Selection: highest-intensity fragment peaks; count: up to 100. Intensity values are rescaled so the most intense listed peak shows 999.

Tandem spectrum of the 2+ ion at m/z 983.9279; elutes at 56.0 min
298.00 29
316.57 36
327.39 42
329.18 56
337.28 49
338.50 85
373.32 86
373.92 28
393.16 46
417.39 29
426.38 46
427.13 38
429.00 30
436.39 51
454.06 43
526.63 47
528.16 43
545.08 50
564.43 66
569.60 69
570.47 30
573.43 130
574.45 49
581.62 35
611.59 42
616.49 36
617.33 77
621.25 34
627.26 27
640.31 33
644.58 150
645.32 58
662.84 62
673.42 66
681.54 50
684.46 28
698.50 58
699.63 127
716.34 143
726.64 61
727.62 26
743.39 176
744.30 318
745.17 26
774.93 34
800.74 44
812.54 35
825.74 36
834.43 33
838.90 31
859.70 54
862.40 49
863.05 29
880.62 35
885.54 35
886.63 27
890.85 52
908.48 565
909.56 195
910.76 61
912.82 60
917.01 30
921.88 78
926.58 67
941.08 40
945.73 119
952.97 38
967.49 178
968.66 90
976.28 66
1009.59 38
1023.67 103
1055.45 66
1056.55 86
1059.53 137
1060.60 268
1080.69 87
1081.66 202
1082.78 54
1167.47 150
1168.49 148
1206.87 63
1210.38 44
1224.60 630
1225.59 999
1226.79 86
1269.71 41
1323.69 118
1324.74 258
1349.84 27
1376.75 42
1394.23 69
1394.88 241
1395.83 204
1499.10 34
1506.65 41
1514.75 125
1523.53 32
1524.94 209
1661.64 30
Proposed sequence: W[+31.9898]PGAEAVGSGDPLEDFC[+57.0215]K [0.70]; or other [0.30]
Interpreted peaks: 698.50 -> y5 | 908.48 -> y7 | 1023.67 -> y8 | 1080.69 -> y9 | 1167.47 -> y10 | 1224.60 -> y11 | 1323.69 -> y12 | 1394.88 -> y13 | 373.32 -> b3 | 573.43 -> b5 | 644.58 -> b6 | 743.39 -> b7 | 1059.53 -> b11 | 1269.71 -> b13 | 1376.75 -> y13-H2O | 1506.65 -> y14-NH3 | 426.38 -> b4-H2O | 926.58 -> b10-H2O | 616.49 -> a6 | 574.45 -> b5 iso1 | 909.56 -> y7 iso1 | 1395.83 -> y13 iso1

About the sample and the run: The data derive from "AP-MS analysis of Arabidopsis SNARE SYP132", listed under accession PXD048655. Derived from Arabidopsis thaliana. The sample: material: plasma membrane fraction, GFP-trap co-immunoprecipitate. Cleavage enzyme: trypsin. The spectra come from LTQ Orbitrap Elite, and fragmentation was by CID. The fragment scans are low resolution (about ±0.5 m/z).